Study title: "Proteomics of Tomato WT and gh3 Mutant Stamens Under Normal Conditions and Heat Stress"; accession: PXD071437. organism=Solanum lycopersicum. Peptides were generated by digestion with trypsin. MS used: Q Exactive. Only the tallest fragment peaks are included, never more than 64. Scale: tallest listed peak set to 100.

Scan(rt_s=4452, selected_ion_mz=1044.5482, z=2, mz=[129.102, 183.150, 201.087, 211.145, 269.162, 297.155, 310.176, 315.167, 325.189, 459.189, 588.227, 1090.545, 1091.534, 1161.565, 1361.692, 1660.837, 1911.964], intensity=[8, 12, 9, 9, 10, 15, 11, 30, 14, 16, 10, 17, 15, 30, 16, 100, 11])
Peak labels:
| m/z | ion |
|---|---|
| 1090.545 | y10 |
| 1161.565 | y11 +A |
| 1361.692 | y13 +SL |
| 1660.837 | y16 +PTT |
| 315.167 | b4 |
| 297.155 | b4-H2O |
| 183.150 | int IP-CO |
| 211.145 | int IP |
Leading candidate: AGSVIPTTSLAGSEVSVDEIR (0.90)
Molecular formula: C88H150N24O34 | Mass error: +3.5 ppm | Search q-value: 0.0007 | Protein: Protein SSUH2 homolog (LOC101259068, A0A3Q7I0J3) | Residues: 31-51 | Residues whose order the peaks leave open: A1-V4, P6-T8, S9-L10, G12-R21